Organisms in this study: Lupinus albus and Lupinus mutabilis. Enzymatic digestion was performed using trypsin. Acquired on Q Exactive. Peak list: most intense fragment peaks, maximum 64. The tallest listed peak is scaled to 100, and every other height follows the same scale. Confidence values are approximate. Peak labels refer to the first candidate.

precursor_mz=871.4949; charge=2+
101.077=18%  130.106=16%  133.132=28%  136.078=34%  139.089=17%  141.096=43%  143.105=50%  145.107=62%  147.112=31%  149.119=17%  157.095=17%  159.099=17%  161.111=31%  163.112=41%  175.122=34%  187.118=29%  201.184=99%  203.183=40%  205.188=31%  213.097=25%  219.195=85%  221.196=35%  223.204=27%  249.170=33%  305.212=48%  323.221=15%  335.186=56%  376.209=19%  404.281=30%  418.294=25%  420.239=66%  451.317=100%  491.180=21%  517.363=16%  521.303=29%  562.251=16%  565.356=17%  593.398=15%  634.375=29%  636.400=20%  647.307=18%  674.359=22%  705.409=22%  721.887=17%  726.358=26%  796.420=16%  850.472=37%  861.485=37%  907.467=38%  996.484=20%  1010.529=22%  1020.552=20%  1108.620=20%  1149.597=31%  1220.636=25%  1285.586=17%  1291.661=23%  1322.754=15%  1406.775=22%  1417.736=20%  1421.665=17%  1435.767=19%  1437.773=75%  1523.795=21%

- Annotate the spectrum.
  451.317: y1 +K(itraq8), 593.398: y3 +AA, 1108.620: y8, 1322.754: y10 +TI, 420.239: b1 +(itraq8)-D, 634.375: b3 +TI, 705.409: b4 +A, 907.467: b6 +SN(deam), 1020.552: b7 +L, 1149.597: b8 +E, 1220.636: b9 +A, 1291.661: b10 +A, 305.212: intact tag

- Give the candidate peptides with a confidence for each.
  #1 (itraq8)-DTIASN(deam)LEAAK(itraq8): 95%

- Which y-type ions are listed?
  y1, y3, y8 and y10.